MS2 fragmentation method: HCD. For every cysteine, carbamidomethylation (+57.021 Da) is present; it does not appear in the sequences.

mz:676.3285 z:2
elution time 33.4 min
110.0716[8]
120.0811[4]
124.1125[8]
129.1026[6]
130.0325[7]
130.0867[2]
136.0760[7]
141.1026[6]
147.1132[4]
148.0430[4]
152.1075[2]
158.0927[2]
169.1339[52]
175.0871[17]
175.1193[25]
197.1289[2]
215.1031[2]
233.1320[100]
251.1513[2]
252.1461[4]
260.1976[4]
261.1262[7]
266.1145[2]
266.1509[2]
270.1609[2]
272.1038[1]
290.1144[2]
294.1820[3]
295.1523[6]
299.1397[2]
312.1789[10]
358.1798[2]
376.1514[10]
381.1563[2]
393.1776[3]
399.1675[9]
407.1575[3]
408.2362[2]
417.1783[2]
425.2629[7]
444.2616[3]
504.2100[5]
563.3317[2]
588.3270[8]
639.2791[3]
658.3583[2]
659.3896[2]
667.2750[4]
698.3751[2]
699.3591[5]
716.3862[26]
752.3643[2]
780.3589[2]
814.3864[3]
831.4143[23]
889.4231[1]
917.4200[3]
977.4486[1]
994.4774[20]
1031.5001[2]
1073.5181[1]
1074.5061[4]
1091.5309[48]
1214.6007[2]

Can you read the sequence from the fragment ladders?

In neutral form, the 2+ precursor at m/z 676.3285 has a mass of 1350.642 Da.

Reading from the C-terminal end, the y series starts at water plus a proton (19.018):
y1 175.1193: +156.1015 = R
y2 312.1789: +137.0596 = H
y3 425.2629: +113.0840 = L/I
y4 588.3270: +163.0641 = Y
y5 716.3862: +128.0592 = Q
y6 831.4143: +115.0281 = D
y7 994.4774: +163.0631 = Y
y8 1091.5309: +97.0535 = P
Interval from the last y ion to the full peptide (MH+): 260.12 = a gap that could be L/I + M(+15.99), or P + Y

The b-ion series, read from the N-terminus, with a start of 1.007 (one proton):
b2 261.1262: +260.1189 = a gap that could be L/I + M(+15.99), or P + Y
b3 358.1798: +97.0536 = P

These singly charged ions give only part of the sequence: {260.1189}PYDQYLHR. Read L as L or I.

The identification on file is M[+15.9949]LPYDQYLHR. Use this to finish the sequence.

M[+15.9949]L accounts for the 260.1189 gap (calc. 260.119).
The whole peptide comes to 1350.639 Da, against 1350.642 measured.

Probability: 0.99
Ion assignments: 110.0716 imm H, 136.0760 imm Y, 158.0927 y1-NH3, 175.1193 y1, 197.1289 b2-CH4SO, 233.1320 a2, 251.1513 int. LH, 261.1262 b2, 294.1820 b3-CH4SO, 295.1523 y2-NH3, 312.1789 y2, 358.1798 b3, 376.1514 int. PYD, 407.1575 int. YDQ, 408.2362 y3-NH3, 425.2629 y3, 504.2100 int. PYDQ, 588.3270 y4, 667.2750 int. PYDQY, 699.3591 y5-NH3, 716.3862 y5, 780.3589 int. PYDQYL, 814.3864 y6-NH3, 831.4143 y6, 977.4486 y7-NH3, 994.4774 y7, 1073.5181 y8-H2O, 1074.5061 y8-NH3, 1091.5309 y8